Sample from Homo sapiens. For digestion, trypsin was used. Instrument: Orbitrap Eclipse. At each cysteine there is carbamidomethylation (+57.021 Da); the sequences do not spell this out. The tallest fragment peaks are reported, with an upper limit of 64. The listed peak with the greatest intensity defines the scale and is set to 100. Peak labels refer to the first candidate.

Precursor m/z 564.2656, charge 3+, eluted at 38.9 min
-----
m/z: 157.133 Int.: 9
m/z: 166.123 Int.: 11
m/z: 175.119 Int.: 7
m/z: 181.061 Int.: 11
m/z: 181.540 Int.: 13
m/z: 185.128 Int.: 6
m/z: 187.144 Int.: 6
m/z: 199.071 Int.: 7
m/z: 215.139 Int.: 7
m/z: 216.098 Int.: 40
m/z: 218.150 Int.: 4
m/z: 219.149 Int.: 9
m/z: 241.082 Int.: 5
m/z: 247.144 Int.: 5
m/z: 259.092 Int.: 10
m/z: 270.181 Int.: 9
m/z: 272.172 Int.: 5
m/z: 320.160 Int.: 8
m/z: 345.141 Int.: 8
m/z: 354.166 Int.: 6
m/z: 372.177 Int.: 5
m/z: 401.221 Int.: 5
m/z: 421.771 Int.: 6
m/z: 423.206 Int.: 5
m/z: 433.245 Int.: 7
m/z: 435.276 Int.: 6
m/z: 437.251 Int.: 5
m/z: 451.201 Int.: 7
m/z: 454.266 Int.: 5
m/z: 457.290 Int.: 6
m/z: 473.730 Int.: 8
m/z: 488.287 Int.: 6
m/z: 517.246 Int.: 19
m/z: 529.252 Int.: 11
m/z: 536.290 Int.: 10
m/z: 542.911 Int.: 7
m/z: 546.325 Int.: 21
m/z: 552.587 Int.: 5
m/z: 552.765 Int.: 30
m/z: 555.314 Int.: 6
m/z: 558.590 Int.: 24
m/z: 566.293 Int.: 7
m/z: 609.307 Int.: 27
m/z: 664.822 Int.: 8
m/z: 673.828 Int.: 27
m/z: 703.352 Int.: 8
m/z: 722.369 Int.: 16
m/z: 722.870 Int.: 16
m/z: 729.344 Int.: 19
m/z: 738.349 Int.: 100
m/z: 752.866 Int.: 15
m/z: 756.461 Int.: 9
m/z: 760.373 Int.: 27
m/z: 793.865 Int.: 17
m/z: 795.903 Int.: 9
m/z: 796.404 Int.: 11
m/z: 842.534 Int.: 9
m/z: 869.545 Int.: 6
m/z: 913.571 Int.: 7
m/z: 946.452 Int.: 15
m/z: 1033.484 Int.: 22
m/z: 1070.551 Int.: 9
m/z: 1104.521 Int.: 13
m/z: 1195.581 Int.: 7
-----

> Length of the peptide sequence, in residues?
The peptide has 14 residues.

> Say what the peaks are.
- 157.133: int. LA-28
- 175.119: y1
- 185.128: int. LA
- 199.071: b2-17
- 216.098: b2
- 241.082: int. EE-18
- 259.092: int. EE
- 345.141: b3
- 372.177: y6-17^2
- 437.251: y3
- 473.730: y7^2
- 517.246: y8^2
- 552.765: y9^2
- 558.590: p-17^3
- 566.293: y4
- 609.307: y10^2
- 664.822: y11-18^2
- 673.828: y11^2
- 703.352: y5
- 729.344: y12-18^2
- 738.349: y12^2
- 760.373: y6
- 793.865: y13-17^2
- 946.452: y7
- 1033.484: y8
- 1104.521: y9

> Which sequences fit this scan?
SQEELASWGHEYVR, 99%

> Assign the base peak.
At m/z 738.349: y12^2, corresponding to the last 12 residues (EELASWGHEYVR), charge 2+.

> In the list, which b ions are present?
b2 and b3.

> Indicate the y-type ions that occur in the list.
y1, y3, y4, y5, y6, y7, y8, y9, y10, y11 and y12.

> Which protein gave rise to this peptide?
26S proteasome non-ATPase regulatory subunit 2 (PSMD2, Q13200), residues 147 to 160.